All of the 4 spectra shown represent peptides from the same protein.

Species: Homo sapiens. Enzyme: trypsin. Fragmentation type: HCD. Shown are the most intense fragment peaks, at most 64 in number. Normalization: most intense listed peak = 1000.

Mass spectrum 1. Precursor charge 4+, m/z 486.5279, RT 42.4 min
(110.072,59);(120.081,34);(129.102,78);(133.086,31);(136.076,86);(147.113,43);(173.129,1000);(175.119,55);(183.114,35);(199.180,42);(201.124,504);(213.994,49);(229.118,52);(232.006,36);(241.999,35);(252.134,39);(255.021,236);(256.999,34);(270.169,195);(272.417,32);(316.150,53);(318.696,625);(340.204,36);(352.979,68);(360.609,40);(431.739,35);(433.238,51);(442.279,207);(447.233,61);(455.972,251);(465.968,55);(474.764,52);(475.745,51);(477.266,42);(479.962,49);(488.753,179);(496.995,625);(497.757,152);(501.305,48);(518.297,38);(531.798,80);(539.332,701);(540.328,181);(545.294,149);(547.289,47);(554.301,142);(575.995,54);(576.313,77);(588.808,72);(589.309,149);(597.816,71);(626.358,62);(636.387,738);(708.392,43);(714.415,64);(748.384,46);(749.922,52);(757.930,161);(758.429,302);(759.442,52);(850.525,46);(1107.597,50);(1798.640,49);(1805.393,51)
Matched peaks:
y1 +R: 175.119
y4 +GLP: 442.279
y5 +P: 539.332
y5++: 270.169
y6 +P: 636.387
y6++: 318.696
y8 +TL: 850.525
y13++: 714.415
y14++ +S: 757.930
b2 +SL: 201.124
b3 +D: 316.150
b10++: 547.289
b11++ +T: 597.816
b2-H2O: 183.114
b11-H2O++: 588.808
b11-NH3++: 589.309
a2: 173.129
LD internal: 229.118
PPG internal: 252.134
imm H: 110.072
Possible sequences:
- SLDLSGNRLHTLPPGLPR | confident, 99%

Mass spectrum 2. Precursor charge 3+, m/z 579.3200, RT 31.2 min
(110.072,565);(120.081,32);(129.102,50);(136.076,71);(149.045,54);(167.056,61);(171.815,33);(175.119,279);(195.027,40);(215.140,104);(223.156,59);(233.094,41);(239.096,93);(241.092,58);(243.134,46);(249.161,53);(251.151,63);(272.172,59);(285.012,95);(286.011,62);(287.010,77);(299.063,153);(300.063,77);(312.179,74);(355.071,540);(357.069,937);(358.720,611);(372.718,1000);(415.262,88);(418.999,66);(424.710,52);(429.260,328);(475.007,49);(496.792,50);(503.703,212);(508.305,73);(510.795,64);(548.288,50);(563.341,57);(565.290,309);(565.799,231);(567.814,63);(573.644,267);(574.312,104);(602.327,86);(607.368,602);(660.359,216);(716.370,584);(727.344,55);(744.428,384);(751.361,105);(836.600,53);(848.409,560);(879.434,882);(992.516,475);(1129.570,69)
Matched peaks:
y1 +R: 175.119
y5: 602.327
y6 +N: 716.370
y7 +Y: 879.434
y8 +L: 992.516
y9 +H: 1129.570
y9++: 565.290
b4: 508.305
b5 +V: 607.368
b6 +H: 744.428
b6++: 372.718
b7++ +L: 429.260
b8++ +Y: 510.795
b9++ +N: 567.814
b11++ +NA: 660.359
precursor-NH3+++: 573.644
LE-CO internal: 215.140
LH-CO internal: 223.156
LE internal: 243.134
LH internal: 251.151
imm H: 110.072
imm Y: 136.076
Possible sequences:
- RLHTVHLYNNALER | confident, 99%

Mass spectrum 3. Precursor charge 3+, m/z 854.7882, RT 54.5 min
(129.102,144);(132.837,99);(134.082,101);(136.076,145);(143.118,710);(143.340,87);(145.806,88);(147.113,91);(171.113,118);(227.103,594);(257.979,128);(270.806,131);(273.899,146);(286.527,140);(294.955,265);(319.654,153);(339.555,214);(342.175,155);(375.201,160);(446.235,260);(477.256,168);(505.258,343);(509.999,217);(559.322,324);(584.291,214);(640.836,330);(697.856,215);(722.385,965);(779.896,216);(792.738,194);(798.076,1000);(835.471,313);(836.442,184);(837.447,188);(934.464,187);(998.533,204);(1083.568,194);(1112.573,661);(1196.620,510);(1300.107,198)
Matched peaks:
y1 +K: 147.113
y3 +NN: 375.201
y4 +A: 446.235
y5 +L: 559.322
y6 +Y: 722.385
y7 +L: 835.471
y8 +Y: 998.533
y9 +N: 1112.573
y18++: 1083.568
y20++ +PE: 1196.620
b2 +GL: 171.113
b9++: 505.258
y1-H2O: 129.102
y14-NH3++: 837.447
a2: 143.118
PE internal: 227.103
NLN internal: 342.175
imm Y: 136.076
Possible sequences:
- GLPEKAFEHLTNLNYLYLANNK | confident, 99%

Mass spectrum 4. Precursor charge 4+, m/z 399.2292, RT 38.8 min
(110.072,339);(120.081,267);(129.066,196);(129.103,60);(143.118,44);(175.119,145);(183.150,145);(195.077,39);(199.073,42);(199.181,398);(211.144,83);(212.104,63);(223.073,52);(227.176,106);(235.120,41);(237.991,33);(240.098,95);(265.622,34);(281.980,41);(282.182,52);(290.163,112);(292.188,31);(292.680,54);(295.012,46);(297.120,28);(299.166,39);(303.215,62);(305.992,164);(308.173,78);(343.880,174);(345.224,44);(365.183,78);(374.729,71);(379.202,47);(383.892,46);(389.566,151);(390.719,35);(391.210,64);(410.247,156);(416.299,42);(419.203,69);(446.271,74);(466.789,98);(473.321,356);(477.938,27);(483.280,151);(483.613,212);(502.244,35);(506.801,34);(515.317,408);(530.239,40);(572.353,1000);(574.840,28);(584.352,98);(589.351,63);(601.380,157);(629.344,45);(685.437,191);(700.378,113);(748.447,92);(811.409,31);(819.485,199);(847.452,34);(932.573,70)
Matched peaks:
y1 +R: 175.119
y2 +K: 303.215
y3 +L: 416.299
y4 +G: 473.321
y5 +Q: 601.380
y6 +F: 748.447
y6++: 374.729
y7 +A: 819.485
y7++: 410.247
y8 +L: 932.573
y8++: 466.789
y9++ +P: 515.317
y9+++: 343.880
y10+++ +H: 389.566
y12+++ +GI: 446.271
y5-NH3: 584.352
y5-NH3++: 292.680
y9-NH3++: 506.801
b2-H2O: 240.098
b3-H2O: 297.120
b7-H2O++: 379.202
PL-CO internal: 183.150
PL internal: 211.144
HP internal: 235.120
PLA internal: 282.182
GIH internal: 308.173
imm H: 110.072
imm F: 120.081
Possible sequences:
- EQGIHPLAFQGLKR | confident, 99%

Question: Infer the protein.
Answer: Podocan (PODN, Q7Z5L7).

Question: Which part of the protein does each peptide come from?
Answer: GLPEKAFEHLTNLNYLYLANNK (136-157), EQGIHPLAFQGLKR (347-360), RLHTVHLYNNALER (360-373), SLDLSGNRLHTLPPGLPR (434-451).

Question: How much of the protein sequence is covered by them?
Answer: Covered residues: 67/613 (11%).